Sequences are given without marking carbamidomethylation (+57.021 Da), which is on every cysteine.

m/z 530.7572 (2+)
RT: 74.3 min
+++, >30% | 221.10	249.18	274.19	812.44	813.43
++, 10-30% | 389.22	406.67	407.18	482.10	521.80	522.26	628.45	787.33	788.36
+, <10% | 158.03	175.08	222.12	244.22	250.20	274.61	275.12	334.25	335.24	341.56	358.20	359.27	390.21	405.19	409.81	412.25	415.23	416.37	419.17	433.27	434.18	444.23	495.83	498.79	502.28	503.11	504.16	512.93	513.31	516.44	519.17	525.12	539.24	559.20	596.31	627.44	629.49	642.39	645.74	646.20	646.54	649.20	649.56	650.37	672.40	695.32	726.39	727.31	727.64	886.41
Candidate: TFYM[+15.9949]IDVR
Estimated probability: 0.99
Modified residues: oxidation on M4
Formula: C48H73N11O14S
Monoisotopic mass: 1059.5059 Da
Mass error: -5.7 ppm
Backbone bonds with an ion: 6 of 7
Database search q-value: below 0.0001
Neutral mass: 1059.500 Da
Order not fixed by the main ion series: T1-F2
Fragment annotation: 175.08 y1; 221.10 a2; 249.18 b2; 274.19 y2; 389.22 y3; 390.21 y3+i; 406.67 y6^2; 412.25 b3; 502.28 y4; 521.80 p-18^2; 559.20 b4; 672.40 b5; 787.33 b6; 788.36 b6+i; 812.44 y6; 813.43 y6+i; 886.41 b7

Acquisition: Derived from Prymnesium parvum. Recorded for this sample: strain: 12B1; material: lyophilized cell pellet; extract: tryptic peptides (urea/SDS lysate). The sample was digested using trypsin. Note that the data were acquired on Orbitrap Fusion with CID fragmentation. MS2 resolution: low (0.5 m/z tolerance).